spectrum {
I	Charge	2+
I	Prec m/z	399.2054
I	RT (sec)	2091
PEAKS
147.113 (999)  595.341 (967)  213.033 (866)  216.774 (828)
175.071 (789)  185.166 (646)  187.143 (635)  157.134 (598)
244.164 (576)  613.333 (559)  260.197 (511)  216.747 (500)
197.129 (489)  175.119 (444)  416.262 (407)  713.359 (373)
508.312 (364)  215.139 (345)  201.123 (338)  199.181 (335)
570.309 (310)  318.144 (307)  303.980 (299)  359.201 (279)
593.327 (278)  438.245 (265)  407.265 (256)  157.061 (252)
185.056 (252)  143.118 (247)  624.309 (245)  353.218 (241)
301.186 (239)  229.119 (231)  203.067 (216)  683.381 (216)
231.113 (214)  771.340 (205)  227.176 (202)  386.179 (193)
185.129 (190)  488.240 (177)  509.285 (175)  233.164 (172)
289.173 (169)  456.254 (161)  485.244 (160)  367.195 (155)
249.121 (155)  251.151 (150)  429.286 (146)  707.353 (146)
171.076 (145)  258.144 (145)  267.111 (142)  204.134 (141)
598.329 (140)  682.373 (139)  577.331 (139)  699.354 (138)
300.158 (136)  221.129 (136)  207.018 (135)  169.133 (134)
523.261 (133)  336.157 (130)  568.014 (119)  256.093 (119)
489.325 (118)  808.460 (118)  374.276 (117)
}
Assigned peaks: 147.113 -> y1 | 175.071 -> a2 | 185.056 -> b2-H2O | 203.067 -> b2 | 260.197 -> y2 | 289.173 -> y5-H2O²⁺ | 318.144 -> internal STF-H2O | 336.157 -> internal STF | 407.265 -> y3 | 508.312 -> y4 | 577.331 -> y5-H2O | 595.341 -> y5 | 682.373 -> y6
Rank 1: DSSTFLK (0.99)
Modified residues: none
Formula: C35H56N8O13
Calculated monoisotopic mass: 796.3967 Da
Mass error: -0.5 ppm
Explained intensity: 25%
From protein: N(6)-adenosine-methyltransferase non-catalytic subunit METTL14 (METTL14, A4IFD8)
Protein positions: 102-108
Order taken from the database: none

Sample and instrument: The sample was obtained from Bos taurus. Experimental condition: material: testes parenchyma. enzyme=trypsin. The instrument was Q Exactive, and the fragmentation method was HCD.